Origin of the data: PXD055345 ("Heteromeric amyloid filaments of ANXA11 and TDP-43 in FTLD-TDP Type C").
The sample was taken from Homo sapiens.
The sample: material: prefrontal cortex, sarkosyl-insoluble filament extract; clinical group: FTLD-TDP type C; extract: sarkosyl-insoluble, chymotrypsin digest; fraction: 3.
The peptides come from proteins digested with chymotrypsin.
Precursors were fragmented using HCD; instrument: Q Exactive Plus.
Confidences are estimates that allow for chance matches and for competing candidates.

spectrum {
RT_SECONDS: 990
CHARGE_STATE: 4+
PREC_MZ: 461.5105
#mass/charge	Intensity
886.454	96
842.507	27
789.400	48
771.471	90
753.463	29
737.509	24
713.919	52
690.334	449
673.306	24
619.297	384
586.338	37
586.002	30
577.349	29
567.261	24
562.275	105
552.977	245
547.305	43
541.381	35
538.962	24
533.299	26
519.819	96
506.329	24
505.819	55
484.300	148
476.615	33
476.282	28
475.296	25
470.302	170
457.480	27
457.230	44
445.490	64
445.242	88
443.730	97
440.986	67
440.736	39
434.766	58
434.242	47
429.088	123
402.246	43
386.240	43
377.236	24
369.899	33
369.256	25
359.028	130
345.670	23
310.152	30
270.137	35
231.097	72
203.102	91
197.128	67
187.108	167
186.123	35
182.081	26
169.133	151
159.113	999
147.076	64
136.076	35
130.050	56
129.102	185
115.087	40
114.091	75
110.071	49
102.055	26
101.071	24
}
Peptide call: SVTEGKKKVPVAGC(cam)RVQ - 0.99
Error: -0.9 ppm; Backbone bonds with an ion: 11 of 16; Protein: Translation initiation factor IF-2, mitochondrial (MTIF2, P46199); Measured neutral mass: 1842.013 Da; Cleavage: one end was not made by the enzyme; Residues whose order the peaks leave open: T3-E4, G5-V9
Peak assignments: 101.07 immonium Q, 102.06 immonium E, 130.05 y1-NH3, 147.08 y1, 159.11 a2, 169.13 internal VP-CO, 186.12 internal GK, 187.11 b2, 197.13 internal VP, 203.10 internal TE-CO, 231.10 internal TE, 310.15 y5++, 345.67 y6++, 402.25 y3, 443.73 y8++, 476.28 y13+++, 476.62 y13+++ M+1, 533.30 b15+++, 552.98 y15+++, 562.28 y4, 577.35 b11++, 586.00 y16+++, 586.34 y16+++ M+1, 619.30 y5, 673.31 y6-NH3, 690.33 y6, 713.92 y13++, 789.40 y7, 886.45 y8